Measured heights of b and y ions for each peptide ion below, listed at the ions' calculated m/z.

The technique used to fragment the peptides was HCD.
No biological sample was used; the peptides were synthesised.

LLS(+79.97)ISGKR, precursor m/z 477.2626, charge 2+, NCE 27
175.12 23 = y1
224.14 1 = y4++
227.18 48 = b2
280.68 2 = y5++
303.21 3 = y2
360.24 21 = y3
364.18 43 = y6++
394.17 19 = b3
420.72 18 = y7++
447.27 100 = y4
560.35 46 = y5
727.35 78 = y6
779.41 1 = b7
840.43 5 = y7

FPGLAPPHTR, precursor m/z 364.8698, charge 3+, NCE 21
245.13 16 = b2
276.17 11 = y2
304.17 100 = y5++
339.69 37 = y6++
413.23 16 = y3
424.74 53 = y8++
473.27 58 = y9++
486.27 11 = b5
510.28 37 = y4
607.33 74 = y5
678.37 21 = y6

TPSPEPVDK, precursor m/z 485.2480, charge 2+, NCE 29
147.11 51 = y1
199.11 57 = b2
262.14 7 = y2
286.14 11 = b3
342.68 39 = y6++
386.20 31 = y7++
434.72 90 = y8++
458.26 49 = y4
684.36 100 = y6
771.39 77 = y7

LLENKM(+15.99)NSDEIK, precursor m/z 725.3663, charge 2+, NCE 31
147.11 74 = y1
227.18 78 = b2
260.20 69 = y2
356.22 17 = b3
389.24 18 = y3
504.27 16 = y4
547.76 57 = y9++
591.30 26 = y5
595.77 10 = b10++
598.36 16 = b5
612.28 63 = y10++
668.82 100 = y11++
705.34 66 = y6
852.38 93 = y7
1094.51 71 = y9
1190.54 25 = b10
1223.56 95 = y10
1303.62 13 = b11